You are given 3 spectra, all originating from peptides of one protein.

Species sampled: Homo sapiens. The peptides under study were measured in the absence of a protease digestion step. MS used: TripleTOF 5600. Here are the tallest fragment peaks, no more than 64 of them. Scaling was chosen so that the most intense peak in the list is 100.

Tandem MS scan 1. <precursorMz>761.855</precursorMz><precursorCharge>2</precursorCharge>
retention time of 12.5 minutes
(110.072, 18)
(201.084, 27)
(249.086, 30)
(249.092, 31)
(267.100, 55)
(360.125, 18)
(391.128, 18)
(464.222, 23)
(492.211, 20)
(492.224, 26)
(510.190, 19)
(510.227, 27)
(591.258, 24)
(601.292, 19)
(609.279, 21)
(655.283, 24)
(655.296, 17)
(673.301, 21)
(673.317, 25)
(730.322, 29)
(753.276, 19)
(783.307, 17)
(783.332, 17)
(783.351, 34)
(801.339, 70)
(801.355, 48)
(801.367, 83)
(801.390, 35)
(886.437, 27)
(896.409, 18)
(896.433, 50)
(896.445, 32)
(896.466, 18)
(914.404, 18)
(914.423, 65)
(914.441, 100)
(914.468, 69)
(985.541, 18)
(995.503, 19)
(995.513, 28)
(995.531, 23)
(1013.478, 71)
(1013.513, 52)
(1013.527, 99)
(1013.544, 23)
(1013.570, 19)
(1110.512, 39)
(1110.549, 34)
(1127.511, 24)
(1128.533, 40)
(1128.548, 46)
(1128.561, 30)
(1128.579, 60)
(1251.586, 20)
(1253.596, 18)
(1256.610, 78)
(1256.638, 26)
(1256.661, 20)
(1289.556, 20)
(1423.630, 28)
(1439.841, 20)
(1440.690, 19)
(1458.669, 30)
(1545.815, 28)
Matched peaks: 267.100 is y2 +M[Oxidation]T, 510.190 is y4 +DQ, 609.279 is y5 +V, 1013.478 is y9, 1251.586 is y11 +TH, 201.084 is b2 +EA, 510.227 is b5 +ATH, 673.301 is b6 +Y, 730.322 is b7 +G, 801.355 is b8 +A, 914.441 is b9 +I, 1013.513 is b10 +V, 1128.533 is b11 +D, 1256.610 is b12 +Q, 249.092 is y2-H2O, 591.258 is y5-H2O, 492.224 is b5-H2O, 655.283 is b6-H2O, 783.351 is b8-H2O, 896.433 is b9-H2O, 995.503 is b10-H2O, 1110.512 is b11-H2O, 886.437 is a9, 391.128 is DQM[Oxidation] internal, 110.072 is imm(H)
Best hit: EAATHYGAIVDQM[Oxidation]T - 0.99

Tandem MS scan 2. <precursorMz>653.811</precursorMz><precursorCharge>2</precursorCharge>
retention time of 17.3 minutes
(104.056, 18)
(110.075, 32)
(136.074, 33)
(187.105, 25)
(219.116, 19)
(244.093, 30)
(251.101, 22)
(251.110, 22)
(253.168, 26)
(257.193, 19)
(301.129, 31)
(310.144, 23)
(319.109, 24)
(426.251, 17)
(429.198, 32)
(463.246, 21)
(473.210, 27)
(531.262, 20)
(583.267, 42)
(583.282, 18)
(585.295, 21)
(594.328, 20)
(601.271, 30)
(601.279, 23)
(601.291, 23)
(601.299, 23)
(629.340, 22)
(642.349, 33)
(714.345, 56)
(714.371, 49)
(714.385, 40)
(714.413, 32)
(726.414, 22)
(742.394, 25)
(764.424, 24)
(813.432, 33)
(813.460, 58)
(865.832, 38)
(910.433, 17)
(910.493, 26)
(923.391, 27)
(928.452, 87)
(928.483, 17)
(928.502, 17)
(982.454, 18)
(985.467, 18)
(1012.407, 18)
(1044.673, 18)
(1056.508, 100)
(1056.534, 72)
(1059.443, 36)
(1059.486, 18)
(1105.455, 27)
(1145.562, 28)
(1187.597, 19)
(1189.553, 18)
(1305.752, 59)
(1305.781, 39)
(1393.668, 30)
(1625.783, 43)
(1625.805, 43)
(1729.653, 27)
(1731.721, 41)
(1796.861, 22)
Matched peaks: 251.110 is y2 +MT, 310.144 is b3 +ATH, 473.210 is b4 +Y, 601.271 is b6 +GA, 301.129 is b6^2, 714.345 is b7 +I, 813.432 is b8 +V, 928.452 is b9 +D, 1056.508 is b10 +Q, 1187.597 is b11 +M, 583.267 is b6-H2O, 910.433 is b9-H2O, 585.295 is b11-H2O^2, 136.074 is imm(Y)
Best hit: ATHYGAIVDQMT - 0.99

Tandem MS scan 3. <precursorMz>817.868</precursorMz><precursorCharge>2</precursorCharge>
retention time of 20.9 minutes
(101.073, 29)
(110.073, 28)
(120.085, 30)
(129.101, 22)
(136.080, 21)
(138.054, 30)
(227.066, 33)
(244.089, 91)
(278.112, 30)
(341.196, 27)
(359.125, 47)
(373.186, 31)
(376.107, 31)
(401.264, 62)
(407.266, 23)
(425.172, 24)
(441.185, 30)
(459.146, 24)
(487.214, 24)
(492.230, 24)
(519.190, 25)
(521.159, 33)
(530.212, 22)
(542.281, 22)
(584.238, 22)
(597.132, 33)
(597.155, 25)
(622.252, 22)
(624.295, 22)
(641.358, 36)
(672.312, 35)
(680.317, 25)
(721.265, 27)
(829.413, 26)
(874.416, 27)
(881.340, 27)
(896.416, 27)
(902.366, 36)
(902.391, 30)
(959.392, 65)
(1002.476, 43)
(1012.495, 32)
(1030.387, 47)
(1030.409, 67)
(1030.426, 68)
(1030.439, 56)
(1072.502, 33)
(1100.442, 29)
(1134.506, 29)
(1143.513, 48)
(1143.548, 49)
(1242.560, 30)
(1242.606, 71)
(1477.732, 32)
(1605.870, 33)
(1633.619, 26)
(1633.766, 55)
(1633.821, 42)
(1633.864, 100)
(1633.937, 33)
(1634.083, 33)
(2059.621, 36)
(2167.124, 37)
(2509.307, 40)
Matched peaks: 278.112 is y2 +QM, 492.230 is y4 +VD, 896.416 is y8, 1134.506 is y10 +TH, 359.125 is b3 +NDE, 902.366 is b8, 959.392 is b9 +G, 1030.426 is b10 +A, 1143.513 is b11 +I, 1242.560 is b12 +V, 376.107 is y3-NH3, 584.238 is b6-H2O, 721.265 is b7-H2O, 101.073 is imm(Q), 110.073 is imm(H)
Best hit: NDEAATHYGAIVDQM - 0.95

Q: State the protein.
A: Lysosomal alpha-mannosidase (MAN2B1, O00754).

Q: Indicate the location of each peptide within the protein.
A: NDEAATHYGAIVDQM (158-172), EAATHYGAIVDQMT (160-173), ATHYGAIVDQMT (162-173).

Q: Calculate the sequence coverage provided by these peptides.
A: 16 out of 1011 residues (2%).